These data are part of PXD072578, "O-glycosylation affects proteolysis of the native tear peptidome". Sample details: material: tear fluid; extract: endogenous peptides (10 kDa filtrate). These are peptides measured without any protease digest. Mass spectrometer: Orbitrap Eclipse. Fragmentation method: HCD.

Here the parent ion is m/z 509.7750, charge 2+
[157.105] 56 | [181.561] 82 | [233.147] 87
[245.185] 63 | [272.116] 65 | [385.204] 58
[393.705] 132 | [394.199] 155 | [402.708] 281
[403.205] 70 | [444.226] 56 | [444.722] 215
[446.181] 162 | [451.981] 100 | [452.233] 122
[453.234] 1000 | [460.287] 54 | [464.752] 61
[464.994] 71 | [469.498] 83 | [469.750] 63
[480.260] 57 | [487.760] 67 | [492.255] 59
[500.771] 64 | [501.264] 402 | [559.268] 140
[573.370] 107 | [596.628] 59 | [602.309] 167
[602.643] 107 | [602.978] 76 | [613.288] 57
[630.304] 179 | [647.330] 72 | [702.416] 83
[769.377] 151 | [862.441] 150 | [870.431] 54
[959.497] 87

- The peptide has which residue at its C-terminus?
  L/I = leucine or isoleucine.

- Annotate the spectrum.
    233.15 y2+
  460.29 y4+
  573.37 y5+
  702.42 y6+
  862.44 y7+
  446.18 b3+
  559.27 b4+
  630.30 b5+
  393.71 b6++
  444.23 b7++
  769.38 b6-NH3+
  870.43 b7-NH3+
  602.31 a5+
  500.77 prec-H2O++
  501.26 prec-NH3++

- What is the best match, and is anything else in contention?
  RC[Carbamidomethyl]ELARTL
Certainty: 99%

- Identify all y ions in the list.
  y2, y4, y5, y6 and y7.

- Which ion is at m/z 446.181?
  m/z: 446.181 | Ion: b3+ | Description: the first 3 residues (RCE), charge 1+